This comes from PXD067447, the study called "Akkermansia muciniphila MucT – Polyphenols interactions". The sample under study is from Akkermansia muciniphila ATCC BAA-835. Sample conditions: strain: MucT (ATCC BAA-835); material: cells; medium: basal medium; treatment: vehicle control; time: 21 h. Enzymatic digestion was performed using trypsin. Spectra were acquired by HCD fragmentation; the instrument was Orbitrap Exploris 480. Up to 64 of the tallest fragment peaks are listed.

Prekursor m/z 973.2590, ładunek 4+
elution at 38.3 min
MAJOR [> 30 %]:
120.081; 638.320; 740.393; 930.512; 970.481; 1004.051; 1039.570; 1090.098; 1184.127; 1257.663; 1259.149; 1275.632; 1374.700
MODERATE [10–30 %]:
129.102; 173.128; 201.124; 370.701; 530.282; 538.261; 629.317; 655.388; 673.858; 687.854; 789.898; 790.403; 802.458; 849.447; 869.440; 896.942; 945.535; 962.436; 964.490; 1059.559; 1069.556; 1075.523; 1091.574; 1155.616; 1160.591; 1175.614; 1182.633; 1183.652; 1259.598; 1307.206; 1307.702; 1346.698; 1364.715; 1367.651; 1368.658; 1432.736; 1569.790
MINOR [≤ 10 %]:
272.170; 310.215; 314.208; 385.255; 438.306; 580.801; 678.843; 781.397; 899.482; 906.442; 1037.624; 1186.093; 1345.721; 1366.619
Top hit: SLIGRGAFQETDVFGM(ox)TAPIVKHSYLVTDPEELPR, good
PTMs: oxidation on M16; Molecular formula: C174H273N45O54S; Error: +9.0 ppm; Explained intensity: 42%; Bond coverage: 14 of 34; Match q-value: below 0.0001; From protein: Acetolactate synthase (ilvB, A0A2N8HCJ2); Location: 118-152; Species: Akkermansia muciniphila; Precursor neutral mass: 3889.007 Da
Identified fragments: imm(F) (120.081) | a2 (173.128) | b2 (201.124) | y2 (272.170) | PIV internal (310.215) | b3 (314.208) | y6^2 (370.701) | y3 (385.255) | PIVK internal (438.306) | b10^2 (530.282) | b11^2 (580.801) | b12-18^2 (629.317) | b12^2 (638.320) | b7 (655.388) | b13-18^2 (678.843) | b13^2 (687.854) | y6 (740.393) | b15^2 (789.898) | y21^3 (790.403) | b8 (802.458) | b9 (930.512) | b10 (1059.559) | b12 (1275.632) | a13 (1346.698) | b13 (1374.700)